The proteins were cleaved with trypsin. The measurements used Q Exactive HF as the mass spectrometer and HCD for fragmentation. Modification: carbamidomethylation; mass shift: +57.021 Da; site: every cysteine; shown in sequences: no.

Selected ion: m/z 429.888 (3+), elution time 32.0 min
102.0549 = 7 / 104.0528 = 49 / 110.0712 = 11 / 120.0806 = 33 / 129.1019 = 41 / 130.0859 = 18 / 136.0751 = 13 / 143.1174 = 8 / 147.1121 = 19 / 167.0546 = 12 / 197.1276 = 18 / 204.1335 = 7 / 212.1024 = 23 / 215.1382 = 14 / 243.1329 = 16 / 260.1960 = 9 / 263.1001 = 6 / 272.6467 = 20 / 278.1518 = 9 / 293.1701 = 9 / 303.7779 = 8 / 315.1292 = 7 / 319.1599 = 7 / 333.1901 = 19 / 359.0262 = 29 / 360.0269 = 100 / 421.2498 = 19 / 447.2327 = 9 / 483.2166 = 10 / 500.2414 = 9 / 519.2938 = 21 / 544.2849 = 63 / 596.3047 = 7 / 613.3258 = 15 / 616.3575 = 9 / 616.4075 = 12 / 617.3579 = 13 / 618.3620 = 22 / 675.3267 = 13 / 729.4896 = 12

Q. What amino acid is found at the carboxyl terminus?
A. Lysine (K)

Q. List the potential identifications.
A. GKENALMPNWK, 99%

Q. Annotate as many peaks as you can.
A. 102.0549 is Imm-E, 104.0528 is Imm-M, 129.1019 is y1-H2O, 130.0859 is y1-NH3, 147.1121 is y1, 272.6467 is y4 2+, 315.1292 is ENA internal, 333.1901 is y2, 447.2327 is y3, 483.2166 is b5-NH3, 500.2414 is b5, 544.2849 is y4, 596.3047 is b6-NH3, 613.3258 is b6, 675.3267 is y5

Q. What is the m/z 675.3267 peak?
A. m/z 675.3267, ion y5, the last 5 residues (MPNWK), charge 1+.

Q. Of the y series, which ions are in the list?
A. y1, y2, y3, y4 and y5.